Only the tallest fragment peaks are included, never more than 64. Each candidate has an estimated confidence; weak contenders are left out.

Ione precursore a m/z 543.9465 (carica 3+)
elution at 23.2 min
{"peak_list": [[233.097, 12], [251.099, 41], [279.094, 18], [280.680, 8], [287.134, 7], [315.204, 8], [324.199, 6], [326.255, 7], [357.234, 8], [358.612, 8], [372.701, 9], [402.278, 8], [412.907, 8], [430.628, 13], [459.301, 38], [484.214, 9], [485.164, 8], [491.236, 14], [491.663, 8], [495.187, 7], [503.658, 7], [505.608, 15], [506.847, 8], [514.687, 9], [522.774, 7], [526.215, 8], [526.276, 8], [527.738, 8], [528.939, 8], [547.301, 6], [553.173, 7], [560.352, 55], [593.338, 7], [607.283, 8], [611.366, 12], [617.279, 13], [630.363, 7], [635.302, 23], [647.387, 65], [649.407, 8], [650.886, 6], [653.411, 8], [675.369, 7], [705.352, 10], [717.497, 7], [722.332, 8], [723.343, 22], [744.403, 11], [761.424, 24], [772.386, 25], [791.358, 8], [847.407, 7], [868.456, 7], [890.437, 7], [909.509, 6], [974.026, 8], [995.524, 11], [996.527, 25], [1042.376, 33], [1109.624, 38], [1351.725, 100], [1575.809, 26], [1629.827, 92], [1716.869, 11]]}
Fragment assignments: 402.278 is y3 +KVR, 459.301 is y4 +G, 560.352 is y5 +T, 280.680 is y5(2+), 647.387 is y6 +S, 324.199 is y6(2+), 761.424 is y7 +N, 995.524 is y9 +SF, 412.907 is y11(3+) +KI, 1351.725 is y12 +D, 279.094 is b2 +DY, 635.302 is b5 +DKI, 722.332 is b6 +S, 630.363 is y6-17, 744.403 is y7-17, 372.701 is y7-17(2+), 251.099 is a2, 1629.827 is parent
Best candidate: DYDKISFNSTGKVR (confidence 99%)
PTMs: none
Formula: C71H112N20O24
Error: +1.1 ppm
Intensity explained: 51%
Backbone bonds with an ion: 9 of 13
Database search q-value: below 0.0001

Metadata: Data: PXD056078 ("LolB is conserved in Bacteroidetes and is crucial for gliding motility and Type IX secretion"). The sample derives from Flavobacterium johnsoniae. Digestion was done with trypsin. Instrument: timsTOF Pro.